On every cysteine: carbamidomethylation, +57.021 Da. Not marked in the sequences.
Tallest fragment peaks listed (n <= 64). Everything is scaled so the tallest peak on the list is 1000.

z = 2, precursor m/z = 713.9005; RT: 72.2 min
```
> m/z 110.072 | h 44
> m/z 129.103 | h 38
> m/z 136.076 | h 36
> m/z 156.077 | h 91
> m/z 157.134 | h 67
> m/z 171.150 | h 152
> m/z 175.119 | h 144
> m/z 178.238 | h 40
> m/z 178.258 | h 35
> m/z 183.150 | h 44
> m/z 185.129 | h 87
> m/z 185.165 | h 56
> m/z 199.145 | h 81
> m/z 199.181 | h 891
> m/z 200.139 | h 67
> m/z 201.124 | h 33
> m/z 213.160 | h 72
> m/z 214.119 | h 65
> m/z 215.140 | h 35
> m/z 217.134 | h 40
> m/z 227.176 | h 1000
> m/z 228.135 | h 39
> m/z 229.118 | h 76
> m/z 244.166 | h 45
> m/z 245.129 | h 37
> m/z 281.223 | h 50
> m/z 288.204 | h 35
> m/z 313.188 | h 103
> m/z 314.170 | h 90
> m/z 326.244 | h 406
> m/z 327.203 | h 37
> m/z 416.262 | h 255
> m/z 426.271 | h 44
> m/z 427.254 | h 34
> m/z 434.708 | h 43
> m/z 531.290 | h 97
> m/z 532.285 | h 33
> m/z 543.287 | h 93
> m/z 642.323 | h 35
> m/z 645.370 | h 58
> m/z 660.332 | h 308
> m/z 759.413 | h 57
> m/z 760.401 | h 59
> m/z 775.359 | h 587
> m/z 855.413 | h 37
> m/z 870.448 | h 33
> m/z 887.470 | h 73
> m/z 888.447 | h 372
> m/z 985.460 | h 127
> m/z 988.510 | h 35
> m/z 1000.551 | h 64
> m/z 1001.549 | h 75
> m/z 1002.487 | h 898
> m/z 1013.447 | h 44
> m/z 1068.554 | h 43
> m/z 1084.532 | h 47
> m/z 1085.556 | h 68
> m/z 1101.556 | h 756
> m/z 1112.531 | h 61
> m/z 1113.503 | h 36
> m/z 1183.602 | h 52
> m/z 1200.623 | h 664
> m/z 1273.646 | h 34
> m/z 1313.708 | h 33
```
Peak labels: 175.12: y1 | 645.37: y6 | 759.41: y7 | 887.47: y8 | 1000.55: y9 | 185.13: b2 | 314.17: b3 | 427.25: b4 | 870.45: y8-NH3 | 157.13: a2 | 1001.55: y9 isotope
Best hit: ALEILQNSGINVR
Assignment confidence: good
Precursor mass error: -5.3 ppm
Intensity explained: 8%
Cleavages seen: 7 of 12

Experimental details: The sample is from Moorella thermoacetica ATCC 39073. Experimental condition: strain: ATCC 39073. Digestion was done with trypsin. The fragmentation method was HCD, and the measurements were made on Orbitrap Fusion Lumos.